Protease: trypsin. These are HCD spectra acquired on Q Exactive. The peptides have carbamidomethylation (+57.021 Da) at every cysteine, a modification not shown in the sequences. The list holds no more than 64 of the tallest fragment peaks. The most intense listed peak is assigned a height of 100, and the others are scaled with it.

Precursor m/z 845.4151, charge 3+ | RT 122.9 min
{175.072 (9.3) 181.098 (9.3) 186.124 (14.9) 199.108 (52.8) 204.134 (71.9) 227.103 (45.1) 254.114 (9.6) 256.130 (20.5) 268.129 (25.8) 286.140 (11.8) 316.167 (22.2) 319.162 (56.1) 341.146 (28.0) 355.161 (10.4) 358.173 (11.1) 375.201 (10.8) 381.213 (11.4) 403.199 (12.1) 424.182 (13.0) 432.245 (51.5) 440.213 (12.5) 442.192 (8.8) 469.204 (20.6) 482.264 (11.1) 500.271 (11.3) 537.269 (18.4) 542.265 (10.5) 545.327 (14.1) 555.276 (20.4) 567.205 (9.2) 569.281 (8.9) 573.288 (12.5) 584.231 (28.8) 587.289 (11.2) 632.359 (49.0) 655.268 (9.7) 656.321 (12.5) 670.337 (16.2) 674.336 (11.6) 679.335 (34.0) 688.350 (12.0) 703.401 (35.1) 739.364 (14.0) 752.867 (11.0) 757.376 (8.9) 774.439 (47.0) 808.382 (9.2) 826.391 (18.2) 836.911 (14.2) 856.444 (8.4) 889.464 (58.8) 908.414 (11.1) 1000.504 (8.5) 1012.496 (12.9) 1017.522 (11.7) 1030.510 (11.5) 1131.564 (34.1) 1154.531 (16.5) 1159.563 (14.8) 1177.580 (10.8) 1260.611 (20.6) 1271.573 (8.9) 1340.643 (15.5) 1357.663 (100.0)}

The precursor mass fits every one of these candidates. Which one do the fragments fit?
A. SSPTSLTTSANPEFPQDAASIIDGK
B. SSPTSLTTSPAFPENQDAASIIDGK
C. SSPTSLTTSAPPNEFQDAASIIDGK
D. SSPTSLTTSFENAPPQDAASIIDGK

The answer is SSPTSLTTSPAFPENQDAASIIDGK, option B. b and y ions that find a matching peak: 13 for A, 20 for B, 15 for C and 13 for D.

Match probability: 99%
Peak labels: 175.072 [b2], 181.098 [PT-H2O internal], 186.124 [y2-H2O], 199.108 [PT internal], 204.134 [y2], 227.103 [PE internal], 254.114 [b3-H2O], 256.130 [SPA internal], 268.129 [SPT-H2O internal], 286.140 [SPT internal], 316.167 [PAF internal], 319.162 [y3], 341.146 [PEN internal], 355.161 [b4-H2O], 403.199 [SPAF internal], 432.245 [y4], 442.192 [b5-H2O], 469.204 [PENQ internal], 500.271 [PTSLT internal], 542.265 [PAFPE internal], 545.327 [y5], 555.276 [b6-H2O], 573.288 [b6], 584.231 [PENQD internal], 632.359 [y6], 655.268 [PENQDA internal], 656.321 [b7-H2O], 670.337 [y13-H2O^2], 674.336 [b7], 679.335 [y13^2], 703.401 [y7], 752.867 [y14^2], 757.376 [b8-H2O], 774.439 [y8], 836.911 [y16^2], 889.464 [y9], 1000.504 [y10-NH3], 1012.496 [b11-H2O], 1017.522 [y10], 1030.510 [b11], 1131.564 [y11], 1159.563 [b12-H2O], 1177.580 [b12], 1260.611 [y12], 1340.643 [y13-NH3], 1357.663 [y13]